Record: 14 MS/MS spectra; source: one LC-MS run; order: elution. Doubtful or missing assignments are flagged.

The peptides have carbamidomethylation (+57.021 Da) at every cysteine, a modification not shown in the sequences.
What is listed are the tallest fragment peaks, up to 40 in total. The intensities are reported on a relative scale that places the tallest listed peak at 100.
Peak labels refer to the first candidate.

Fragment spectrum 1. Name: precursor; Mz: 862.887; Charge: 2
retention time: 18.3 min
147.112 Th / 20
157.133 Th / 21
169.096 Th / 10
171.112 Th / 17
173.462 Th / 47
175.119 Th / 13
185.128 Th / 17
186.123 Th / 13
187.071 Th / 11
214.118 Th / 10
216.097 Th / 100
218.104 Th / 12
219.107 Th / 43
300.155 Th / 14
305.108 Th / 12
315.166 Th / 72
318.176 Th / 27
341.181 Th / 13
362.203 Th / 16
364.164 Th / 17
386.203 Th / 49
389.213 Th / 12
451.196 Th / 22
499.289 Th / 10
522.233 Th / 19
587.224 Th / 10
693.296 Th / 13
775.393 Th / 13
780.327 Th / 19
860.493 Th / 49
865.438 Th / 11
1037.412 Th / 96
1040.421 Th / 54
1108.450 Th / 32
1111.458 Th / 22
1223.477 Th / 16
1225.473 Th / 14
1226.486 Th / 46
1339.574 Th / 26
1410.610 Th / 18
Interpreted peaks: none made
Top hit: no reliable match

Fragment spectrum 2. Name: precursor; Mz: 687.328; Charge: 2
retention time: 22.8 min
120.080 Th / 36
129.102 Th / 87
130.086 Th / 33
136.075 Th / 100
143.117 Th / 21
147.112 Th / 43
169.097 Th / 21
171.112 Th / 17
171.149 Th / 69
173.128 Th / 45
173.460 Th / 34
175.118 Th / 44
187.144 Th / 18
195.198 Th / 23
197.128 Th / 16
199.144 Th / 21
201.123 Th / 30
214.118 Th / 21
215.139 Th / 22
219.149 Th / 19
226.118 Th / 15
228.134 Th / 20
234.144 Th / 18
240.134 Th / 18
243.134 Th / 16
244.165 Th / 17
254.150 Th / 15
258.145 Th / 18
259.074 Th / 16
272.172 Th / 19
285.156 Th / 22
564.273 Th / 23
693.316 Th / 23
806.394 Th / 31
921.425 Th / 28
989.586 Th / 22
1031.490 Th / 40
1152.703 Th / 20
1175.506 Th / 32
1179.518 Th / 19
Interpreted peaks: none made
Top hit: unidentified

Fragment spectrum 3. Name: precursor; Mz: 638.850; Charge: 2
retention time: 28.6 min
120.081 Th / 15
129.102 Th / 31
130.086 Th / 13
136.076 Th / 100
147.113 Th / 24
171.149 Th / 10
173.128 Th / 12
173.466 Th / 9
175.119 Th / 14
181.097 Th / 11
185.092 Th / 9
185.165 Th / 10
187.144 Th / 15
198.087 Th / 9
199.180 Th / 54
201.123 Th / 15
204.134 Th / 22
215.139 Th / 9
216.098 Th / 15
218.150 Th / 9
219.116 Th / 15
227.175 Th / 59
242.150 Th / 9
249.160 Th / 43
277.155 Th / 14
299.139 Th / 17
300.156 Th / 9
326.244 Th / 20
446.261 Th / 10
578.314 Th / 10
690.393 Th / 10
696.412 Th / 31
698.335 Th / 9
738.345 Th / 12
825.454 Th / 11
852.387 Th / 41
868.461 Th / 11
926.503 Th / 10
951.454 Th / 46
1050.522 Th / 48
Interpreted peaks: {"129.10": "y1-H2O", "130.09": "y1-NH3", "147.11": "y1", "199.18": "a2", "227.18": "b2", "326.24": "b3", "578.31": "y6", "738.35": "y7", "852.39": "y8", "951.45": "y9", "1050.52": "y10"}
Top hit: ILVVNCGSSSLK (prob. 0.98)

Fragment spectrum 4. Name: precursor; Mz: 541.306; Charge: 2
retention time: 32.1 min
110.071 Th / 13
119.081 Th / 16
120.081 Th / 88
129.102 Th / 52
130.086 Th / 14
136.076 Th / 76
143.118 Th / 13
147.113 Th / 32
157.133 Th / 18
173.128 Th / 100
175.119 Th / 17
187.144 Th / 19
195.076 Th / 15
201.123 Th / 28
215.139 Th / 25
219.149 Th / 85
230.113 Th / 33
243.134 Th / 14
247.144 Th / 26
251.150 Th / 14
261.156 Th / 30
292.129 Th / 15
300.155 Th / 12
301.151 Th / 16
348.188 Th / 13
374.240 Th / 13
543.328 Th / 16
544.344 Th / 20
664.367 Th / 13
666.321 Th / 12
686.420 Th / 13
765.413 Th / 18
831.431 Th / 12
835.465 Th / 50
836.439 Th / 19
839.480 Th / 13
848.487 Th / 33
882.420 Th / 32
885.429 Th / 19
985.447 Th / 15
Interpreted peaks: {"120.08": "F immonium", "129.10": "y1-H2O", "130.09": "y1-NH3", "136.08": "Y immonium", "147.11": "y1", "219.15": "a2", "247.14": "b2", "261.16": "y2", "292.13": "internal YQ", "374.24": "y3", "544.34": "y5", "835.47": "y7"}
Top hit: FVYQAVINK (prob. 0.85)

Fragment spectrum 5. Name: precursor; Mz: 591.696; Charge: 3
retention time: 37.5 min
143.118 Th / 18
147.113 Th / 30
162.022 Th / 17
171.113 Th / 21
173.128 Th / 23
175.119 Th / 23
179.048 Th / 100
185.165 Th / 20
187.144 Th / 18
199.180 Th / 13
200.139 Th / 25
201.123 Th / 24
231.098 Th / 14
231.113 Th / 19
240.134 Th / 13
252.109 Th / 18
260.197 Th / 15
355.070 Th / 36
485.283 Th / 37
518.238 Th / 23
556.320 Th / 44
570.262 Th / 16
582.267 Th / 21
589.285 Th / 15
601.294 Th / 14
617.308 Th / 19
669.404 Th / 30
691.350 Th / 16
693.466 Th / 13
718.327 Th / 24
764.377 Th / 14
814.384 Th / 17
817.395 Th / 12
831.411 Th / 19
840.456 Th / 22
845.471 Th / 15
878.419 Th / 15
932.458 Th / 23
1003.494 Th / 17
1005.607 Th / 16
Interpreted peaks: {"175.12": "y1", "185.17": "a2", "240.13": "internal PAA", "485.28": "y5", "556.32": "y6", "669.40": "y7", "693.47": "b7", "1005.61": "b11"}
Top hit: VILKPAAPGTGVIAGGPVR (prob. 0.45) or VLLKPAAPGTGVIAGGPVR (prob. 0.45)
I/L variants: identical fragment masses.

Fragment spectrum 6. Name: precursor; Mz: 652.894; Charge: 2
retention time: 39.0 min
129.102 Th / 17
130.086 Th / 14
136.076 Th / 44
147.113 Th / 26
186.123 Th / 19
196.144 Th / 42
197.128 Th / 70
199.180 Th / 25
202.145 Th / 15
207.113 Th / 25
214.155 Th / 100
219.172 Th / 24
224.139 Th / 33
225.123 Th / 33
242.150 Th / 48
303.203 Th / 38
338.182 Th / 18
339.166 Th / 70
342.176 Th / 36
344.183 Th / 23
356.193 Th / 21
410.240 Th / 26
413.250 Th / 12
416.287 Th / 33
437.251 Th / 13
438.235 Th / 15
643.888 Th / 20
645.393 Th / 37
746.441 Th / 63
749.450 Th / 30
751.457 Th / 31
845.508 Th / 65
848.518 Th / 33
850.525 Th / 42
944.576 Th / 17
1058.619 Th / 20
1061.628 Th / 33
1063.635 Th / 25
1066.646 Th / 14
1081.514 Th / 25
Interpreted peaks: none made
Top hit: none found

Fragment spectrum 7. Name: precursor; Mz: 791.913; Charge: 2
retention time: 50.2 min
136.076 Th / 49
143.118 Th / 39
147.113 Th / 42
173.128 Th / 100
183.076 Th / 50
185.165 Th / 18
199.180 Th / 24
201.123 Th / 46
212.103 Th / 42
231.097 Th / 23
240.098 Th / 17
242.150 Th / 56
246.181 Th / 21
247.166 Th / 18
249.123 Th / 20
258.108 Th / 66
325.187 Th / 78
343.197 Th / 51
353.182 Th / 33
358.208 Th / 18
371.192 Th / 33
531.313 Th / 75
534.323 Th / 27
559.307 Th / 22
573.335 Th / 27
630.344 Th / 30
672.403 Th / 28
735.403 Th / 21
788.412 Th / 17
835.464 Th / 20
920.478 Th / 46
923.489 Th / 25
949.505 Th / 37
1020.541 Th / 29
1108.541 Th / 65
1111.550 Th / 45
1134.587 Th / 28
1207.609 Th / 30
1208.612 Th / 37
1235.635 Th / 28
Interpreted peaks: {"136.08": "Y immonium", "147.11": "y1", "531.31": "b5", "923.49": "y8", "1208.61": "y10", "1235.64": "b11"}
Top hit: GAVFREGLYELNSK (prob. 0.35)

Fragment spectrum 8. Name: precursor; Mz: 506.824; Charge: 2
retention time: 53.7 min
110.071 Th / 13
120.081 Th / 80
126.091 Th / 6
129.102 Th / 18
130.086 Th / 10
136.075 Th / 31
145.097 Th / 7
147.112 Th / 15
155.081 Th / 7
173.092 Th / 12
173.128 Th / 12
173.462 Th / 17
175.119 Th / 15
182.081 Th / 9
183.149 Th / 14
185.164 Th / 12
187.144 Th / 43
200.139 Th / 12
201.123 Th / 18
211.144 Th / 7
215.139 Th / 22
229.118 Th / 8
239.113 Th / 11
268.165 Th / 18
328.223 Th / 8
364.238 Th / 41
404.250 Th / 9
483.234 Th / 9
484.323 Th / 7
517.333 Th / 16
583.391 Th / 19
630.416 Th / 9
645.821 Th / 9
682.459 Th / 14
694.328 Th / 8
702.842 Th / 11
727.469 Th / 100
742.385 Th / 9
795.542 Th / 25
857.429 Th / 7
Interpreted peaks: {"129.10": "y1-H2O", "130.09": "y1-NH3", "145.10": "a2", "147.11": "y1", "155.08": "b2-H2O", "173.09": "b2", "268.17": "b3-H2O", "364.24": "y7^2", "404.25": "y4", "517.33": "y5", "630.42": "y6", "727.47": "y7"}
Top hit: ATIPILSGIK (prob. 0.99)

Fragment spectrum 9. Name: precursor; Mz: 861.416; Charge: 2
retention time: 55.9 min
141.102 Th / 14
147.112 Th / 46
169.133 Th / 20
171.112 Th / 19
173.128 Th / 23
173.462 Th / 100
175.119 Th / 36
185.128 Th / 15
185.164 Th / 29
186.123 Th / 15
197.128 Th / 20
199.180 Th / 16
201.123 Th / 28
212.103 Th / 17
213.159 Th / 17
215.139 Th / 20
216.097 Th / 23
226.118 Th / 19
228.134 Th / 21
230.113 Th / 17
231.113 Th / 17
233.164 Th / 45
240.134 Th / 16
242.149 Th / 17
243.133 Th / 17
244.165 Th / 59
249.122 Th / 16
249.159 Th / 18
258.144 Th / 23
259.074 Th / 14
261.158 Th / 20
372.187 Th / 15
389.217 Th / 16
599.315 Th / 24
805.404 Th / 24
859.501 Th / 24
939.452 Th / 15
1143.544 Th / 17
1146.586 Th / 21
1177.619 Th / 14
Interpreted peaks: none made
Top hit: unidentified

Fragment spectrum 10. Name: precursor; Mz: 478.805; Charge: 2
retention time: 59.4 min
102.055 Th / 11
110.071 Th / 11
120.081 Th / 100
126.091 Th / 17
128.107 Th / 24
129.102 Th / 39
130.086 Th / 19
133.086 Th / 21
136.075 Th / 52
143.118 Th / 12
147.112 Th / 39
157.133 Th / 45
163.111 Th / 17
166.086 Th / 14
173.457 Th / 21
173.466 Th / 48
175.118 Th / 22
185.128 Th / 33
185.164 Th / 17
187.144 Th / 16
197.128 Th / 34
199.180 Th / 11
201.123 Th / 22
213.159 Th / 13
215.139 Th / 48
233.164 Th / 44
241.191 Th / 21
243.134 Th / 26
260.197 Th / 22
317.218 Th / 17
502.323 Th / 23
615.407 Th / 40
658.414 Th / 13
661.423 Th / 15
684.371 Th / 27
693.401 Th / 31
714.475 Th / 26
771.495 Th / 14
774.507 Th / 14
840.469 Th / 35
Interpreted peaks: {"102.06": "a1", "129.10": "y1-H2O", "130.09": "y1-NH3", "147.11": "y1", "215.14": "a2", "243.13": "b2", "260.20": "y2", "502.32": "y4", "615.41": "y5", "714.48": "y6"}
Top hit: ELVLEILK (prob. 0.85)

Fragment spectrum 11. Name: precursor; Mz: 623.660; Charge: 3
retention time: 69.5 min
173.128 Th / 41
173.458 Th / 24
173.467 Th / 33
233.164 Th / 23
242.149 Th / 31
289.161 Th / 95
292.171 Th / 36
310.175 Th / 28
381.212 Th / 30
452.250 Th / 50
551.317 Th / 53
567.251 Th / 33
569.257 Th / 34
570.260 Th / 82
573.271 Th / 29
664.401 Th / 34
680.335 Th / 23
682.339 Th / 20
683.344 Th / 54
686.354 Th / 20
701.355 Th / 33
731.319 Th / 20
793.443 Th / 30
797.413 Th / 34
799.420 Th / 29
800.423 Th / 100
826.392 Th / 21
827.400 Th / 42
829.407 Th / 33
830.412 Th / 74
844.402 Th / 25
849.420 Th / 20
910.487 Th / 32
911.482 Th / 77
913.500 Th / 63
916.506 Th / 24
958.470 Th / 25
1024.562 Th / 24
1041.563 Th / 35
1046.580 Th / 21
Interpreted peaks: none made
Top hit: no reliable match

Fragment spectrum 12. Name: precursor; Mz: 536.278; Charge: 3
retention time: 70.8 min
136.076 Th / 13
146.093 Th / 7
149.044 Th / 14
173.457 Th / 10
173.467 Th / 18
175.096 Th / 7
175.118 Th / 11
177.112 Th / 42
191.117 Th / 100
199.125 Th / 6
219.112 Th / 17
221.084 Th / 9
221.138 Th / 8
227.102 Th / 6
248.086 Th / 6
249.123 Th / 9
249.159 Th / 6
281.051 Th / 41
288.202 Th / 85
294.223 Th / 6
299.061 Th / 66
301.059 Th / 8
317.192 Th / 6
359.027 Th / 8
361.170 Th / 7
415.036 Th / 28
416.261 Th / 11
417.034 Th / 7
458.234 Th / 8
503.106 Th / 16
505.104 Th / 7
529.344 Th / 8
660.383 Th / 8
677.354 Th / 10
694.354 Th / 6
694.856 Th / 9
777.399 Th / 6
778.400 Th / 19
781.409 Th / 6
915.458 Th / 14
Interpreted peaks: none made
Top hit: unidentified

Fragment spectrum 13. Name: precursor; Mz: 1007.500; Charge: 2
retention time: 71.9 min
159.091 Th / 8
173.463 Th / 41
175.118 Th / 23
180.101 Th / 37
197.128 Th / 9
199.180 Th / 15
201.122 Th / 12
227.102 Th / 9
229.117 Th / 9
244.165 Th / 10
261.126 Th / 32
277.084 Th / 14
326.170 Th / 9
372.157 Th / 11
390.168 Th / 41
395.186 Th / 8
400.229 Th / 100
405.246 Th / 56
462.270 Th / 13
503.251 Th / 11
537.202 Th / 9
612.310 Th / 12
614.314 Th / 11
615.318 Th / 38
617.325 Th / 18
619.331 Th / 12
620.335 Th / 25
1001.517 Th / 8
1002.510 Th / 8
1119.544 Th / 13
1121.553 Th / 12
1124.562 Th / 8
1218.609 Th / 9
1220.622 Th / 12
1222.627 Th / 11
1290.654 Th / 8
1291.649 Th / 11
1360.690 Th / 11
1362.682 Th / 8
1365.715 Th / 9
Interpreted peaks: none made
Top hit: not identified

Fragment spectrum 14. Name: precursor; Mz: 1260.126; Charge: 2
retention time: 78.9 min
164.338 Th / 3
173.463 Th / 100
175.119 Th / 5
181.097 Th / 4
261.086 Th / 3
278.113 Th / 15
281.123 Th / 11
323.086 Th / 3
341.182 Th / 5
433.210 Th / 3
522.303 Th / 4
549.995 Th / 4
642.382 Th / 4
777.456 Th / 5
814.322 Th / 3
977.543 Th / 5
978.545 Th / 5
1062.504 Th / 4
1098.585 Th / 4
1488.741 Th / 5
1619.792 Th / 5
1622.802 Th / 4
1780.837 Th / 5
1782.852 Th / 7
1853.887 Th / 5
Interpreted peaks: none made
Top hit: unidentified

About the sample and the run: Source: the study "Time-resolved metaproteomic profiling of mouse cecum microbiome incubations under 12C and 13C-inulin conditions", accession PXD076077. Mouse cecal microbial communities were incubated anaerobically in diluted medium with inulin, either unlabeled or uniformly 13C-labeled, to trace substrate assimilation into proteins by proteomic stable isotope probing. Samples were taken over a 24-hour time course (0–24 h) with biological replicates and analysed by label-free metaproteomics. The peptides result from digestion with trypsin. MS2 spectra: HCD, acquired on Orbitrap Fusion.